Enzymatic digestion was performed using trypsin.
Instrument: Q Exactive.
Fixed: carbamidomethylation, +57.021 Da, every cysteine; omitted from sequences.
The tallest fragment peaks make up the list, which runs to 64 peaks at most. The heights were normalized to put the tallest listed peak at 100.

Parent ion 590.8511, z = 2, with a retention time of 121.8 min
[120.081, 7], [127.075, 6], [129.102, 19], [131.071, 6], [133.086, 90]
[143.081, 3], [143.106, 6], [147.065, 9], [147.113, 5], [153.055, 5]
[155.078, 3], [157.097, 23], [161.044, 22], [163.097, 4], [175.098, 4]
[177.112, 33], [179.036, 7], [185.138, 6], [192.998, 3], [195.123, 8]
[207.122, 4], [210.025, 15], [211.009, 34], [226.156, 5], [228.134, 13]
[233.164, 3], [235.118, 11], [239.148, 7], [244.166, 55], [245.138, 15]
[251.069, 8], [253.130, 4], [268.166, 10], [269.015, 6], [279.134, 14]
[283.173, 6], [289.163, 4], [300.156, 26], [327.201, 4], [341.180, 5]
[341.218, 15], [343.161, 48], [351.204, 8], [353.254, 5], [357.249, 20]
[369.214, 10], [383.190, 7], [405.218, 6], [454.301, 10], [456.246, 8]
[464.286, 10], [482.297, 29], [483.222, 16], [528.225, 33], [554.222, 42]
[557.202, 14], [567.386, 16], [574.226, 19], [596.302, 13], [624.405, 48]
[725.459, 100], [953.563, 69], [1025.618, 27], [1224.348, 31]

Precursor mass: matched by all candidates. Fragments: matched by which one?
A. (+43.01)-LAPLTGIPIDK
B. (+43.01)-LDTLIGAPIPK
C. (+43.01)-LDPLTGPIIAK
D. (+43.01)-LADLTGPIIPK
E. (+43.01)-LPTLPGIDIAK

D ((+43.01)-LADLTGPIIPK). b and y ions with a match: 4 for A, 5 for B, 2 for C, 11 for D and 3 for E.

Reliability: good, 90%
What each peak is:
ion	m/z
y1	147.113
y2	244.166
y3	357.249
y5	567.386
y6	624.405
y7	725.459
y9	953.563
b1	157.097
b2	228.134
b3	343.161
b4	456.246
y2-H2O	226.156
b6-H2O	596.302
a1	129.102
int GPI	268.166
int ADL	300.156
int LTGP	369.214